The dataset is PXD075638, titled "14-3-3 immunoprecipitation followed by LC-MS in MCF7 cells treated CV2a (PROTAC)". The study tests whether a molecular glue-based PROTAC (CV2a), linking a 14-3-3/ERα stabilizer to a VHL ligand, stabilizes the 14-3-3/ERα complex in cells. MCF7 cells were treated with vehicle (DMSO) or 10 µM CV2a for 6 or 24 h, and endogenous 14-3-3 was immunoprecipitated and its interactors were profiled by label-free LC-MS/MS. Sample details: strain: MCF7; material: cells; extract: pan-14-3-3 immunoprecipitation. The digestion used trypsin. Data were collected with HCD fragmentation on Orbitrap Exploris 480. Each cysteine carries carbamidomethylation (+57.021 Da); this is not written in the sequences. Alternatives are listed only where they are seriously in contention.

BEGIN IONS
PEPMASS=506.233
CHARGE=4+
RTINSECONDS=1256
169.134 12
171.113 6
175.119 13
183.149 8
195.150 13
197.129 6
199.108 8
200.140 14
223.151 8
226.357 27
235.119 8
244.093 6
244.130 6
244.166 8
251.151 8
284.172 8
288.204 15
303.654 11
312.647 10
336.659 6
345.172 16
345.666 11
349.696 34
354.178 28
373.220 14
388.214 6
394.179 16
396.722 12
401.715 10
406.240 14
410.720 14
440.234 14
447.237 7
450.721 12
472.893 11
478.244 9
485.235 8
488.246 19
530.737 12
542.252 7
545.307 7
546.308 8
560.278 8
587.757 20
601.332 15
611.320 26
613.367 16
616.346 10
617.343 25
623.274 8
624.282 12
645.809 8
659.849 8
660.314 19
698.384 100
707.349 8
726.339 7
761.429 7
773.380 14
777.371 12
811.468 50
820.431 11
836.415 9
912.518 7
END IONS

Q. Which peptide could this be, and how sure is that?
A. RDGTGHYLCNACGLYHK
Confidence: 99%

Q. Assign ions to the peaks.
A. y2 = 284.172, b6^2+ = 312.647, b7^2+ = 394.179, y3 = 447.237, b8^2+ = 450.721, b9^2+ = 530.737, b10^2+ = 587.757, y5 = 617.343, b11^2+ = 623.274, b6 = 624.282, y6 = 777.371
Another precursor seems to contribute: KDPHQTLPLDTPR/3 at m/z 506.61, with y1 = 175.119, b2 = 244.130, y3 = 373.220, b4 = 478.244, y4 = 488.246, y5 = 601.332, y6 = 698.384, b6 = 707.349, y7 = 811.468, b7 = 820.431, y8 = 912.518